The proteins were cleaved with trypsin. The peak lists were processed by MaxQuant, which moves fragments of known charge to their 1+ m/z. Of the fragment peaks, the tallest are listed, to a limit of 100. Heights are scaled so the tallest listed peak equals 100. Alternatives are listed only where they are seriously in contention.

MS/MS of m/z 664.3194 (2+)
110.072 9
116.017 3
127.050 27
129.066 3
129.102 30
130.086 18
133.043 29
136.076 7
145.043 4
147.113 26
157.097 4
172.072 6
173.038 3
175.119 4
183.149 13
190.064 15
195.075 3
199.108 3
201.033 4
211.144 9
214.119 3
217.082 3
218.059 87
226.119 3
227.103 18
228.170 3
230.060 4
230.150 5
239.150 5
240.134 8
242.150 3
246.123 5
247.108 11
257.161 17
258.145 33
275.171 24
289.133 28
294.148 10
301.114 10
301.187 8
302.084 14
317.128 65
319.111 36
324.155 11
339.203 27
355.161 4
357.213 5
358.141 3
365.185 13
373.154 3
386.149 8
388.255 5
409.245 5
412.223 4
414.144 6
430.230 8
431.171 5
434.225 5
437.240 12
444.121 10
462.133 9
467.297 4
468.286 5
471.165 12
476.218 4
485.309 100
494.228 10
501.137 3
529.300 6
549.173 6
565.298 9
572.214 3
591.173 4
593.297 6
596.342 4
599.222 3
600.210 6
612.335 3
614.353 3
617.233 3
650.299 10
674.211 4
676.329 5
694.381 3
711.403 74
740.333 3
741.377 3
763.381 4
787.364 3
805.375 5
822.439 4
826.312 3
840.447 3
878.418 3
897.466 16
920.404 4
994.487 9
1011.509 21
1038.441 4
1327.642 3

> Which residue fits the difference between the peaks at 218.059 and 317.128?
That is a gap of 99.069, so it matches valine (V) (residue mass 99.068).

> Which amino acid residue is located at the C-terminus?
Lysine (K)

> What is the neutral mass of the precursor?
1326.624 Da [(m/z − 1.00728) × 2].

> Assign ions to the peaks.
y1 +K (147.113) | y2 +Q (275.171) | y3 +I (388.255) | y4 +P (485.309) | y5 +E (614.353) | y6 +P (711.403) | y7 +E (840.447) | y8 +G (897.466) | y9 +N (1011.509) | b2 +C[Carbamidomethyl]G (218.059) | b3 +V (317.128) | b4 +N (431.171) | b6 +GE (617.233) | y1-H2O (129.102) | y1-NH3 (130.086) | y2-H2O (257.161) | y2-NH3 (258.145) | y4-H2O (467.297) | y4-NH3 (468.286) | y5-H2O (596.342) | y6-NH3 (694.381) | y7-H2O (822.439) | y9-NH3 (994.487) | b4-NH3 (414.144) | b5-NH3 (471.165) | b6-H2O (599.222) | b6-NH3 (600.210) | a1 (133.043) | a2 (190.064) | a3 (289.133) | int. GV (157.097) | int. NG (172.072) | int. PI-CO (183.149) | int. EP-CO (199.108) | int. PI (211.144) | int. VN (214.119) | int. EP (227.103) | int. IQ (242.150) | int. NGE (301.114) | int. PEP (324.155) | int. PIQ (339.203) | int. PEPI (437.240) | int. PEPIQ (565.298)

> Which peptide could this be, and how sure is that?
* C[Carbamidomethyl]GVNGEPEPIQK, probability 0.99

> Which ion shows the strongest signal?
Assignment for m/z 485.309: y4, i.e. the last 4 residues (PIQK), charge 1+.